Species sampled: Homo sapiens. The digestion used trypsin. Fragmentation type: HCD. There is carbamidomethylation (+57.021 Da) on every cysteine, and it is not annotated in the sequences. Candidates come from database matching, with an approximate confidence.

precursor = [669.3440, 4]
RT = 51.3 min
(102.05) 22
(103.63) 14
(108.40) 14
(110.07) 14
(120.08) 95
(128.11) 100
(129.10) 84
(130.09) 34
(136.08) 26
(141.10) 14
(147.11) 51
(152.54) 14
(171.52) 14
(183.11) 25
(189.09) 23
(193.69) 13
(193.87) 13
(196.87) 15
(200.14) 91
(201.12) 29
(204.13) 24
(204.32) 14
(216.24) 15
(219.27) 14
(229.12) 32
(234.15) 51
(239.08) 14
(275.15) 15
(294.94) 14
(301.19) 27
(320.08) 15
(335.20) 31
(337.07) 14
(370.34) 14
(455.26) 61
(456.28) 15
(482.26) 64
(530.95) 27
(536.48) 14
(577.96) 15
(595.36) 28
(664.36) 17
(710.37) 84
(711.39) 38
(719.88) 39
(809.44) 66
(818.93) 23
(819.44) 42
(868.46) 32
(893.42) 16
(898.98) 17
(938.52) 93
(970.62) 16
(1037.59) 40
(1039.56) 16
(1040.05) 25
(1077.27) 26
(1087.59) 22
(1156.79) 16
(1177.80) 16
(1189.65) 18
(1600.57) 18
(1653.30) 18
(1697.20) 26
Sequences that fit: {"[+43.0058]-IHAREIFDSRGNPTVEVDLFTSK": "high"}
Mods: carbamylation on the N-terminus; Chemical formula: C117H184N34O38; Precursor error: -1.6 ppm; From protein: Alpha-enolase (ENO1, P06733); Protein positions: 6-28; Residues the ladder does not order: I1-E16
Fragment matches: 147.11 = y1, 234.15 = y2, 335.20 = y3, 482.26 = y4, 595.36 = y5, 710.37 = y6, 809.44 = y7, 130.09 = y1-17, 129.10 = a1, 102.05 = imm. E, 110.07 = imm. H, 120.08 = imm. F